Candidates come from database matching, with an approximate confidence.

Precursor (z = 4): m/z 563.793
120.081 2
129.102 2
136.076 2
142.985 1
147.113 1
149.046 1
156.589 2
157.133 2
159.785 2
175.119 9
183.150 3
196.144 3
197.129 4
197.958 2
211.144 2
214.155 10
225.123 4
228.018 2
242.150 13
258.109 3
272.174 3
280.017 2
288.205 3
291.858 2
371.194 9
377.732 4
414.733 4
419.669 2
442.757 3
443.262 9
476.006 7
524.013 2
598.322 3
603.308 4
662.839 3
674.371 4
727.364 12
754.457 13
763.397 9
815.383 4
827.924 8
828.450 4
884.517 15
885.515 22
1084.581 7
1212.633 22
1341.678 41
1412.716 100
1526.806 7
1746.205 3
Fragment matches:
  175.12 y1 +R
  603.31 y5
  815.38 y7 +PD
  1084.58 y9 +LR
  1212.63 y10 +Q
  1341.68 y11 +E
  1412.72 y12 +A
  763.40 y13++ +L
  827.92 y14++ +E
  242.15 b2 +LQ
  371.19 b3 +E
  598.32 b5 +VQ
  727.36 b6 +E
  225.12 b2-NH3
  214.16 a2
  258.11 internal QE
Proposed peptide: LQEVQELAEQLRPDAEVER
Assignment confidence: firm, 99%
Other candidates: -
PTMs: none; Matched intensity: 64%; Bonds covered: 11 of 18; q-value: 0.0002; Organism: Trichoplusia ni

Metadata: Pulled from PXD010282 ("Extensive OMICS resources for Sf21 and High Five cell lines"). The study's record names Spodoptera frugiperda and Trichoplusia ni. Conditions of this sample: strain: High Five; material: cells; extract: tryptic peptides, high pH reversed-phase prefractionated; method: MaxQuant Andromeda peak list, HCD FTMS. The sample was digested using trypsin. Processing: isotope clusters collapsed and converted to charge 1; other peaks left as measured.